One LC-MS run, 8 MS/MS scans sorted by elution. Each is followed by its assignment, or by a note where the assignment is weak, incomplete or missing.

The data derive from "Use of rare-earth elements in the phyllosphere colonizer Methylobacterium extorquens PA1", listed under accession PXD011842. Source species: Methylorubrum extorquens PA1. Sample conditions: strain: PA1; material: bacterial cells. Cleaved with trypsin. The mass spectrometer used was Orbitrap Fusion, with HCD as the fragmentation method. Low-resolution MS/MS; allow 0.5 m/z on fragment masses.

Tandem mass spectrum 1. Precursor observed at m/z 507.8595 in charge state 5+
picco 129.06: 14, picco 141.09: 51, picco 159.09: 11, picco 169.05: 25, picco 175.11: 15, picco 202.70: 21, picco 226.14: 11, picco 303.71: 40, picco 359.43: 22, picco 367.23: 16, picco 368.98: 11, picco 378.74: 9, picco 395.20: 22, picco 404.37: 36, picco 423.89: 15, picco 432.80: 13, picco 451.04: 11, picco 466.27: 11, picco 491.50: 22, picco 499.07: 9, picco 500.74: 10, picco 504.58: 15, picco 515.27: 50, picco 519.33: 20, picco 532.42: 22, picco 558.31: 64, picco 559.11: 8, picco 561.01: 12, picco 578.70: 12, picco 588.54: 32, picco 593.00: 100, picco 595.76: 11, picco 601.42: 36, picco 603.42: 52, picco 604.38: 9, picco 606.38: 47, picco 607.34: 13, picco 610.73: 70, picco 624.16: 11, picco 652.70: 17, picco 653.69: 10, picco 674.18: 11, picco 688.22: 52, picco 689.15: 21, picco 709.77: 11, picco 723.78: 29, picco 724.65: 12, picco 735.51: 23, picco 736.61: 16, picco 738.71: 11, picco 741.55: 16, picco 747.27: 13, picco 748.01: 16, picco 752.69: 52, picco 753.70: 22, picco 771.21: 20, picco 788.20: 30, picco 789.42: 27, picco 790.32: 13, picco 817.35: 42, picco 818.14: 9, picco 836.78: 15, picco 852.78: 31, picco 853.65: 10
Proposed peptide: PAGAGAAARPAGRPGAAAAEEESDTKR [0.99]
Matched peaks: {"b20^3+": 558.31, "a2": 141.09, "b19^3+": 515.27, "y5": 606.38, "y3": 404.37, "b14^2+ or b21^3+": 601.42, "y6": 735.51, "y4": 519.33, "precursor-H2O^5+": 504.58, "y1": 175.11, "b20^2+": 836.78, "y5 iso1": 607.34, "b3": 226.14}

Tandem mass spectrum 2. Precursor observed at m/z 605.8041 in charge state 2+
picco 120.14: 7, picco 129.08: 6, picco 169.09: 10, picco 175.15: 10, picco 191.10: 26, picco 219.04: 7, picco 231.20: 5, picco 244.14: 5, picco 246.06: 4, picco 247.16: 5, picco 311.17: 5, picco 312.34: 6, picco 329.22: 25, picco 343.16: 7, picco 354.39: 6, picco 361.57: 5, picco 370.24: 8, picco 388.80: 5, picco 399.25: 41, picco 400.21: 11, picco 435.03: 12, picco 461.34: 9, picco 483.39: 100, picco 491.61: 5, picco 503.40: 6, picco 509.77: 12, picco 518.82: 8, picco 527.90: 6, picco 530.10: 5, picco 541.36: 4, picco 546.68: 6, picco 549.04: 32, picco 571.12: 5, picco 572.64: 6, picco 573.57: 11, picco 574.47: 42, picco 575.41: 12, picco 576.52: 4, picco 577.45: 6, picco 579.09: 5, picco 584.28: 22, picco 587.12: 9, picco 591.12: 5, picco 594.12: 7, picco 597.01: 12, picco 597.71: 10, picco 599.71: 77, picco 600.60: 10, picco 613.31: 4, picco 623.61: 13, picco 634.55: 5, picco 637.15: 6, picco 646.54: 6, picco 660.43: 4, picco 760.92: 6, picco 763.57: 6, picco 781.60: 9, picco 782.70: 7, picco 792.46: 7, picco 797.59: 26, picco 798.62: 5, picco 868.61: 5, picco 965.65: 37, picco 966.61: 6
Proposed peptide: (+43.01)-AMPAPQKDGPR [0.85]
Matched peaks: {"y9^2+": 483.39, "y7^2+": 399.25, "y9": 965.65, "y10^2+": 549.04, "y7": 797.59, "y3": 329.22, "y8^2+": 435.03, "precursor-H2O^2+": 597.01, "precursor-NH3^2+": 597.71, "y1": 175.15, "b3": 343.16, "y9 iso1": 966.61, "y8": 868.61, "y3-H2O": 311.17, "y7 iso1": 798.62, "b2": 246.06}

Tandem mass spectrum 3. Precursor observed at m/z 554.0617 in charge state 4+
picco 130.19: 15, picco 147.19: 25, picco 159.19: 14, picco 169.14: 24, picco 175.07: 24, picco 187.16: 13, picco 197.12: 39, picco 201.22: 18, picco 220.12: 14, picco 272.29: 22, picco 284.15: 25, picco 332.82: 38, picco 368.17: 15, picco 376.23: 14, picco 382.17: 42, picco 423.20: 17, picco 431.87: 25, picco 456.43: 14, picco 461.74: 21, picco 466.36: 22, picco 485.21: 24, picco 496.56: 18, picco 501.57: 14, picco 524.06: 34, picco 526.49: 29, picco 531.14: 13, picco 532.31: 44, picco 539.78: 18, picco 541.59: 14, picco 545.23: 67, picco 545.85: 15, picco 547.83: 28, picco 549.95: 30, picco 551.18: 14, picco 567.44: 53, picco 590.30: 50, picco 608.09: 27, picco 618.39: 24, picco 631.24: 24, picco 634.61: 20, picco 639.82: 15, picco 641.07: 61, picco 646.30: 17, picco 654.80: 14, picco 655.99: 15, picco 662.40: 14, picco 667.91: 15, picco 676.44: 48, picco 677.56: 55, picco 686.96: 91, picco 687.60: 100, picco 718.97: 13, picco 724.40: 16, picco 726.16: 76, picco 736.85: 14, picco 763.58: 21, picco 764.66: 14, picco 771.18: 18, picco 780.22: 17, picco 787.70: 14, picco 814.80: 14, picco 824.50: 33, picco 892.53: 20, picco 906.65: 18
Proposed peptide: (+43.01)-RAAPQPVVATGAEAKPTPRPR [0.80]
Matched peaks: {"y14^2+": 726.16, "y12^2+": 641.07, "b5": 567.44, "y11^2+": 590.30, "y13^2+": 676.44, "b7^2+": 382.17, "b6^2+": 332.82, "y9^2+": 526.49, "b5^2+": 284.15, "b8^2+": 431.87, "y1": 175.07, "y2": 272.29, "b7": 763.58, "b13^2+ or b6-H2O": 646.30, "b4^2+": 220.12}

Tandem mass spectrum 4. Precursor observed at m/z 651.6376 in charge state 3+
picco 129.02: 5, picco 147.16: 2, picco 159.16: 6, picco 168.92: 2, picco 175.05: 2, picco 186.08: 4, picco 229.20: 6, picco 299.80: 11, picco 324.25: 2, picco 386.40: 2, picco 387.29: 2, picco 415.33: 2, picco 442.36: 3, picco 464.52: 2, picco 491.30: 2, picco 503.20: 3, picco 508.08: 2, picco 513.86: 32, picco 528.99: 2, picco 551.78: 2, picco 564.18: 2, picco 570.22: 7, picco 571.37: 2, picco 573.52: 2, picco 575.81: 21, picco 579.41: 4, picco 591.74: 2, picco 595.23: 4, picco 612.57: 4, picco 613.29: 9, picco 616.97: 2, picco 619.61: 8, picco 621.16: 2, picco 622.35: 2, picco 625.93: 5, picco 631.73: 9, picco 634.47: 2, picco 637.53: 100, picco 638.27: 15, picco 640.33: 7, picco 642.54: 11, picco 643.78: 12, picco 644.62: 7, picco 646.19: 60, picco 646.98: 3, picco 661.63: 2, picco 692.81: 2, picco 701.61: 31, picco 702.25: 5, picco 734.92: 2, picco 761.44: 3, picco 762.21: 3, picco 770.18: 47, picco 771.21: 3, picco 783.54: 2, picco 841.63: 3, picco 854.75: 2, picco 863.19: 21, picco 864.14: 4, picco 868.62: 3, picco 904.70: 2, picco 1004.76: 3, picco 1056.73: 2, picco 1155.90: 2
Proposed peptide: (+43.01)-GQWHDETAQGSDRPVAR [0.60]
Matched peaks: {"y14^2+": 770.18, "y14^3+": 513.86, "y13^2+": 701.61, "y15^2+": 863.19, "y15^3+": 575.81, "y12^2+": 643.78, "y5^2+": 299.80, "imm W": 159.16, "y11^2+": 579.41, "y4": 442.36, "y10": 1056.73, "y1": 175.05, "a3": 387.29, "b3": 415.33}

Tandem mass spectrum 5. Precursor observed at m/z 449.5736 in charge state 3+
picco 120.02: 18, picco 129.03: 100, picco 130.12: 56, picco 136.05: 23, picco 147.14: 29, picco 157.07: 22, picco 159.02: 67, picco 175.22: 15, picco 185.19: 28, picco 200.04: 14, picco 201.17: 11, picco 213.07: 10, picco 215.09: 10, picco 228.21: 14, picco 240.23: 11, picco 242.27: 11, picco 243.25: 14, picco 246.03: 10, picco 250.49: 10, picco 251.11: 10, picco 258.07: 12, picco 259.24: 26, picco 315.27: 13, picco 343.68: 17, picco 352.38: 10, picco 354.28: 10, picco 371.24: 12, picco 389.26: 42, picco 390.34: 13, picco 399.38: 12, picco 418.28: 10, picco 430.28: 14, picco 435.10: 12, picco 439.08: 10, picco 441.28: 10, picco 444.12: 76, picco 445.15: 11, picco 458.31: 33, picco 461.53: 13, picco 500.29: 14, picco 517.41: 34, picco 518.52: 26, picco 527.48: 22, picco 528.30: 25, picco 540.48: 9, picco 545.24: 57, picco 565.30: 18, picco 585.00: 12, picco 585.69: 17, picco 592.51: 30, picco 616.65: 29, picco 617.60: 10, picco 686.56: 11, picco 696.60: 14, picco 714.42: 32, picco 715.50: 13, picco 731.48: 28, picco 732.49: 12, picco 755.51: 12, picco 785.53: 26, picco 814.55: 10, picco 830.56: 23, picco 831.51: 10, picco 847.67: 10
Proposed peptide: (+43.01)-REESWVKLEK [0.85]
Matched peaks: {"imm W": 159.02, "b4": 545.24, "y3": 389.26, "y4": 517.41, "b3": 458.31, "y5": 616.65, "y1": 147.14, "b5": 731.48, "y2-NH3 or y4^2+": 259.24, "b6": 830.56, "a3": 430.28, "y3 iso1": 390.34, "b5 iso1": 732.49, "b6 iso1": 831.51, "b3-NH3": 441.28, "y5 iso1": 617.60}

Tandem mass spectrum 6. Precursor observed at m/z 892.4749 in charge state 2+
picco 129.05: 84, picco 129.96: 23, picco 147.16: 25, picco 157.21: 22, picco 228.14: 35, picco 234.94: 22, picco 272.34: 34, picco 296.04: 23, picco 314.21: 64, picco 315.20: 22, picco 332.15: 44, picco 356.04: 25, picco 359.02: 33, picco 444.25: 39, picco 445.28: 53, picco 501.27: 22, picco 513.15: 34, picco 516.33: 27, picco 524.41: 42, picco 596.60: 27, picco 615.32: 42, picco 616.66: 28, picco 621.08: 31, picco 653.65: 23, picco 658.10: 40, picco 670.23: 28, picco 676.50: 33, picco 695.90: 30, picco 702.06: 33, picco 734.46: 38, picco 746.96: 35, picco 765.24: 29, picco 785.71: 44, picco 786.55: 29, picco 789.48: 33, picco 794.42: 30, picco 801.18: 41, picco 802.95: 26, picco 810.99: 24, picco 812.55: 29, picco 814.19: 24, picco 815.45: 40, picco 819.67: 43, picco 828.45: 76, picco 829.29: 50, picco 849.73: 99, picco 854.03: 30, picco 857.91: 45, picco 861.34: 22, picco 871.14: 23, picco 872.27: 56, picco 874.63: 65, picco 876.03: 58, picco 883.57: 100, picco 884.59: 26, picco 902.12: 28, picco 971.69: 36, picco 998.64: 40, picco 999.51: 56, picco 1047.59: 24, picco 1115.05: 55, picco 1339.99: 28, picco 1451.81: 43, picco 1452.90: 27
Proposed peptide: VYYDRDADLNLIKGK selected as M+1 [0.80]
Matched peaks: {"y4": 445.28, "y7": 785.71, "y3": 332.15, "b12": 1451.81, "b8": 998.64, "y9": 971.69, "b6-H2O": 794.42, "y7 iso1": 786.55, "b6": 812.55, "y12-H2O": 1339.99, "b11^2+": 670.23, "b12 iso1": 1452.90, "y1": 147.16}

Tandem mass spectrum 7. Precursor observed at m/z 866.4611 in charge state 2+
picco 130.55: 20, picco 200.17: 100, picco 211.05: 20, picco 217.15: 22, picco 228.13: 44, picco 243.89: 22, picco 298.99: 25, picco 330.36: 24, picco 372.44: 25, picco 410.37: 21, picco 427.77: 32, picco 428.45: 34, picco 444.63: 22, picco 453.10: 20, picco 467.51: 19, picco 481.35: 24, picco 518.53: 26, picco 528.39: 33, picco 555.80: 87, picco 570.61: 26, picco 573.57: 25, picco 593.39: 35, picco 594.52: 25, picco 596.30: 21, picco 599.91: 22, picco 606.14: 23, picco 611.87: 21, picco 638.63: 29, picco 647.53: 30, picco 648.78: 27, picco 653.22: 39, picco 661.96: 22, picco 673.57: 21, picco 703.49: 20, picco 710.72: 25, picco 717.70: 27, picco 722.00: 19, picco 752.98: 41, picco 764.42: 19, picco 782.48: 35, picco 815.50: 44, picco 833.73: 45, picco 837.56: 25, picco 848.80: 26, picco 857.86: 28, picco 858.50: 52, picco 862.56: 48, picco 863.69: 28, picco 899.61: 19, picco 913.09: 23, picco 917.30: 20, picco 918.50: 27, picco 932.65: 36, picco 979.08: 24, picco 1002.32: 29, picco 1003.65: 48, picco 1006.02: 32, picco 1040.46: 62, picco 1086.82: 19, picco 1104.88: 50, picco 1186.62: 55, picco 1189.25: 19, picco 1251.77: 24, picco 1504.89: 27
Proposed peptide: NIAEVTTAVAN(+0.98)GDLSKK [0.90]
Matched peaks: {"a2": 200.17, "y11": 1104.88, "y10": 1003.65, "y8": 833.73, "b2": 228.13, "y15^2+": 752.98, "y13^2+": 653.22, "y9": 932.65, "b8-H2O": 782.48, "b4": 428.45, "y6": 647.53, "precursor-H2O^2+": 857.86, "y14^2+": 717.70, "y15": 1504.89, "b4-H2O": 410.37, "b2-NH3": 211.05, "b9": 899.61}

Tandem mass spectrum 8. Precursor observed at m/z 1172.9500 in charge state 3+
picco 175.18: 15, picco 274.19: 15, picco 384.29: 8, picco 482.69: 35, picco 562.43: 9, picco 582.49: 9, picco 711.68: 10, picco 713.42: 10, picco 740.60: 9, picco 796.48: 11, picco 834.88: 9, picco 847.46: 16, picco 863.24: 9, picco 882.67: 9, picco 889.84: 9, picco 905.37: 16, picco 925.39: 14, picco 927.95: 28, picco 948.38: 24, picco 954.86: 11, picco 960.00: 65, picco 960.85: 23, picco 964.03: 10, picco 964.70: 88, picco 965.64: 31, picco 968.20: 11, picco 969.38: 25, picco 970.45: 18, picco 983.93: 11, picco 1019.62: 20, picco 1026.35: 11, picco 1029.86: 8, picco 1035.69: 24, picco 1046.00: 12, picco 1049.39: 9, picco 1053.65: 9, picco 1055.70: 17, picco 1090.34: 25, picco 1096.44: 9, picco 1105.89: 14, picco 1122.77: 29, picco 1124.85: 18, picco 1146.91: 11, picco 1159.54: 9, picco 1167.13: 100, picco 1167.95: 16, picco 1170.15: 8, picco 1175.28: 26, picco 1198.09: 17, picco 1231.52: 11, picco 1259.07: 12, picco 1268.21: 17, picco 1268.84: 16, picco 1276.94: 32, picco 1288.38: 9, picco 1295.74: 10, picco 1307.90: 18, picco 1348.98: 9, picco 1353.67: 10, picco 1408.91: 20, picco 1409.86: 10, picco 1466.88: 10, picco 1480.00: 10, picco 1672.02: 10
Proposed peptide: GSADRLTLIQ(+0.98)GGPAGATTGVAAAATGQSAPAGGTVHAVR [0.30] or GSADRLTLIQGGPAGATTGVAAAATGQSAPAGGTVHAVR selected as M+1 [0.20]
Matched peaks for the leading candidate: {"precursor-H2O^3+": 1167.13, "y10": 964.70, "y4 or y10^2+": 482.69, "b29^2+": 1276.94, "y10 iso1": 965.64, "y12": 1122.77, "y25^2+": 1090.34, "y11": 1035.69, "y15": 1408.91, "b23^2+": 1019.62, "y14": 1307.90, "y1": 175.18, "b25^2+": 1105.89, "y21^2+": 925.39, "y23^2+": 1026.35, "y29^2+": 1231.52, "b38^2+": 1672.02, "b16": 1466.88, "y16": 1480.00, "y15 iso1": 1409.86, "y30^2+": 1295.74, "y16^2+": 740.60, "b6-H2O": 582.49}